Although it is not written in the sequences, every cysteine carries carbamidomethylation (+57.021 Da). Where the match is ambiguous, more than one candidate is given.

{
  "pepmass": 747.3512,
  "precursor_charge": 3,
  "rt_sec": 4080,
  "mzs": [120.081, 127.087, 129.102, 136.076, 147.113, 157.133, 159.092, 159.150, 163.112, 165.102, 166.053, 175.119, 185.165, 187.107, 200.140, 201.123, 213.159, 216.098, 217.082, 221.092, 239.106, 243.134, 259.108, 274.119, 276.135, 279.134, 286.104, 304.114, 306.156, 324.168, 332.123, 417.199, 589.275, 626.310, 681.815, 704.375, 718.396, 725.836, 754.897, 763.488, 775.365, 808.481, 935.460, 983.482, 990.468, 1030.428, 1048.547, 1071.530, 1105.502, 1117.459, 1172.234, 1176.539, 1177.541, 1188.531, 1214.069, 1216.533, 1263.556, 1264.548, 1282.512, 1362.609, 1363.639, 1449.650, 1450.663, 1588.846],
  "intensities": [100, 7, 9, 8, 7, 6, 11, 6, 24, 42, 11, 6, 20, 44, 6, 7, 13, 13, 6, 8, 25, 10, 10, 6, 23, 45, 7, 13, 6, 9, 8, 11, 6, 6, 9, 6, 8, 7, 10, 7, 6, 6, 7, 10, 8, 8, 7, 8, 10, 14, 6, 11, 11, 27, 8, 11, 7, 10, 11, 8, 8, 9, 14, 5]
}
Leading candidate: FQSSELVSWADGGQHSSIHPA (0.90)
Calculated monoisotopic mass: 2239.0294 Da | Explained intensity: 38% | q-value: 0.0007 | Protein's organism: Homo sapiens | Cleavage: one end was not made by the enzyme | Order not fixed by the main ion series: F1-Q2, S3-V7, G12-H15, S16-I18, P20-A21
Fragment annotation: y2+ = 187.107; y3+ = 324.168; y6++ = 306.156; y10+ = 990.468; y11+ = 1105.502; y12+ = 1176.539; y13+ = 1362.609; y13++ = 681.815; y14+ = 1449.650; b2+ = 276.135; b2-NH3+ = 259.108; internal SSE-H2O = 286.104; internal SSE = 304.114; internal SSEL = 417.199; imm F = 120.081; imm W = 159.092; y12+ iso1 = 1177.541; y14+ iso1 = 1450.663

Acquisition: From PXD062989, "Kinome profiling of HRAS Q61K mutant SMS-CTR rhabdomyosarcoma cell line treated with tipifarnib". Sample source (organism): Homo sapiens. Recorded for this sample: strain: SMS-CTR; material: rhabdomyosarcoma cell line; genotype: HRAS Q61K mutant; extract: multiplexed kinase inhibitor bead enrichment. Enzymatic digestion was performed using trypsin. MS instrument: Q Exactive HF | fragmentation: HCD.